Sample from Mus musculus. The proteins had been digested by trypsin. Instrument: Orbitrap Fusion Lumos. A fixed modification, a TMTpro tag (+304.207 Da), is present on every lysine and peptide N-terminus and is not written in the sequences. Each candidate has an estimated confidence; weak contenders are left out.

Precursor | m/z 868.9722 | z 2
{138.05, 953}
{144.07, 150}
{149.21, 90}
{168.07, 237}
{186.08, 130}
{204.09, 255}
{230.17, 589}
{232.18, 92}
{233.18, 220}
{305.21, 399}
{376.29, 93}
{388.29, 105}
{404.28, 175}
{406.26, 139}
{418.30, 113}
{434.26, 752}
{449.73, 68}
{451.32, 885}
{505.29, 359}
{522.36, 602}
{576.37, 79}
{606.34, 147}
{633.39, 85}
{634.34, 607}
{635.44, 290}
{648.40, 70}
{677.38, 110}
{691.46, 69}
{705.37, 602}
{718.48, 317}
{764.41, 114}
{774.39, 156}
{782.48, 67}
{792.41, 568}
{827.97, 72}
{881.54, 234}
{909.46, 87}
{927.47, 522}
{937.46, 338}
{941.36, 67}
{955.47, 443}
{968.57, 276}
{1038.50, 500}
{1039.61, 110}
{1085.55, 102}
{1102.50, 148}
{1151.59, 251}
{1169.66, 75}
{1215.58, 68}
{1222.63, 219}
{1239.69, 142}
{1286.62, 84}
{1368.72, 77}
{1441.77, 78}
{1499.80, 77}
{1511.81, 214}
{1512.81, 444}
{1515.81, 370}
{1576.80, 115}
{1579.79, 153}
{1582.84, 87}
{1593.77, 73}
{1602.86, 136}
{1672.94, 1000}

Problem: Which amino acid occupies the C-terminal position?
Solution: Lysine, i.e. K.

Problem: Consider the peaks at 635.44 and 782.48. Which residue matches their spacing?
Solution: Subtraction gives 147.04, which matches the residue mass of methionine (M) with oxidation (147.04).

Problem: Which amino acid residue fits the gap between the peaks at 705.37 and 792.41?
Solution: Observed 87.04, residue mass 87.03, matched to serine (S).

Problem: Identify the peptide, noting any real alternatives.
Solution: EAEASYM[Oxidation]LAK (0.99)

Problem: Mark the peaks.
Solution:
| m/z | ion |
|---|---|
| 305.21 | intact tag |
| 406.26 | a1 |
| 434.26 | b1 |
| 451.32 | y1 |
| 505.29 | b2 |
| 522.36 | y2 |
| 606.34 | a3 |
| 634.34 | b3 |
| 635.44 | y3 |
| 677.38 | a4 |
| 705.37 | b4 |
| 718.48 | y4-CH4SO |
| 764.41 | a5 |
| 774.39 | b5-H2O |
| 782.48 | y4 |
| 792.41 | b5 |
| 881.54 | y5-CH4SO |
| 927.47 | a6 |
| 937.46 | b6-H2O |
| 955.47 | b6 |
| 968.57 | y6-CH4SO |
| 1038.50 | b7-CH4SO |
| 1039.61 | y7-CH4SO |
| 1102.50 | b7 |
| 1151.59 | b8-CH4SO |
| 1215.58 | b8 |
| 1222.63 | b9-CH4SO |
| 1239.69 | y9-CH4SO |
| 1286.62 | b9 |